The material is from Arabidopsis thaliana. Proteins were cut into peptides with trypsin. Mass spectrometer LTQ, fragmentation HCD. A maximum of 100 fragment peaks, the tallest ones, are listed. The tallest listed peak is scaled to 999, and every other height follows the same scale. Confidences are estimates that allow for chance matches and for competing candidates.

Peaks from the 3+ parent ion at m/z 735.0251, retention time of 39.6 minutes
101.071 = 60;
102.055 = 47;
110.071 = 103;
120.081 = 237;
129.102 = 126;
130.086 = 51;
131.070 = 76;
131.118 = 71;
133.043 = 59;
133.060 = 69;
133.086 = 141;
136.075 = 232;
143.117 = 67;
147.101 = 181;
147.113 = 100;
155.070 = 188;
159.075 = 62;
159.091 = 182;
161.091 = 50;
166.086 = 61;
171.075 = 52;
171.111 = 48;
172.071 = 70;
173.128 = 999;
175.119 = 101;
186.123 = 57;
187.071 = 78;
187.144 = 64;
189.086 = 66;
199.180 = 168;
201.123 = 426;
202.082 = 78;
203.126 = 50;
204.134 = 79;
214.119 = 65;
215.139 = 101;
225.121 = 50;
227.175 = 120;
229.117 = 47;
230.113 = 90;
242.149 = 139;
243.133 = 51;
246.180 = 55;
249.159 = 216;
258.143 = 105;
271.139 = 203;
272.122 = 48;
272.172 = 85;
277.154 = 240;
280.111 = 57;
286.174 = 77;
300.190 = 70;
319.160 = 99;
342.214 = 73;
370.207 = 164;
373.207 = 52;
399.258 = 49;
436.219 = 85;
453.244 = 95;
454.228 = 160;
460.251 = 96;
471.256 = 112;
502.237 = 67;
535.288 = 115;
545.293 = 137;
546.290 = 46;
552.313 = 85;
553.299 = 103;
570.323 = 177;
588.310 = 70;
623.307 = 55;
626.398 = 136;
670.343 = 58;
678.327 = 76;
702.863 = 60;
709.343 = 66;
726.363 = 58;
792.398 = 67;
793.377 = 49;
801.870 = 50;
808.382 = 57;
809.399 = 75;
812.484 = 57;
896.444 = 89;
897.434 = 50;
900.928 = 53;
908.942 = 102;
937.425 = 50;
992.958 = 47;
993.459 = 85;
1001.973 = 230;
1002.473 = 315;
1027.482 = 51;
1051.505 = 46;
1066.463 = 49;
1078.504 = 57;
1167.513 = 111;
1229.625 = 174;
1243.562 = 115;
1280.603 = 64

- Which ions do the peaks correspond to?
  175.12 is y1 +R | 272.17 is y2 +P | 460.25 is y4 +ST | 588.31 is y5 +Q | 792.40 is y7 +GF | 1066.46 is y9 +NC[+57.0215] | 1167.51 is y10 +T | 1280.60 is y11 +L | 709.34 is y12^2 +H | 801.87 is y14^2 +AN | 908.94 is y16^2 +TL | 1001.97 is y18^2 +GE | 201.12 is b2 +SL | 258.14 is b3 +G | 808.38 is b15^2 | 992.96 is y18-18^2 | 993.46 is y18-17^2 | 173.13 is a2 | 286.17 is TLA internal | 101.07 is imm(Q) | 102.06 is imm(E) | 110.07 is imm(H) | 120.08 is imm(F) | 133.04 is imm(C(cam)) | 1002.47 is y18^2 M+1

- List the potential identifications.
  SLGETLANHLTNC[+57.0215]GFQSTPR (confident, 99%)

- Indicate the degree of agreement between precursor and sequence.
  The theoretical value, m/z 735.0235, yields a relative error of +2.1 ppm.